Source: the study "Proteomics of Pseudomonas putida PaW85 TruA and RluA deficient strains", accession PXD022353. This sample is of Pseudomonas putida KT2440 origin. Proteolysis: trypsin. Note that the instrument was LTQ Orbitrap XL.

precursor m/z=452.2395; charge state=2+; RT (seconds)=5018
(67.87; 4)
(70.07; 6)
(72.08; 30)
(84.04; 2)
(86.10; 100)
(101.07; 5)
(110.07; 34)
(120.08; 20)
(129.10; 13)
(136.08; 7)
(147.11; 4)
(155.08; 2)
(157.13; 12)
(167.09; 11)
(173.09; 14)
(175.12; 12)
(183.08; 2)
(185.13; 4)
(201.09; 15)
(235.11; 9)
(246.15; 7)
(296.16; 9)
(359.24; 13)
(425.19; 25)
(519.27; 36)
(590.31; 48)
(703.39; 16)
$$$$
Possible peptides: {"EALAC[Carbamidomethyl]LAR": 0.99}
Modifications: carbamidomethylation on C5; Formula: C37H66N12O12S; Theoretical neutral mass: 902.4644 Da; Matched intensity: 63%; Bond coverage: 6 of 7; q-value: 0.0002; Protein match: Aminotransferase (PP_4692, Q88DX6); Location: 185-192; Measured neutral mass: 902.464 Da; Order taken from the database: E1-A2
Ions assigned: 175.12 [y1], 246.15 [y2], 359.24 [y3], 519.27 [y4], 590.31 [y5], 703.39 [y6], 201.09 [b2], 183.08 [b2-H2O], 296.16 [b3-H2O], 173.09 [a2], 157.13 [internal-AL-CO], 185.13 [internal-AL], 84.04 [imm. E-H2O], 86.10 [imm. L/I]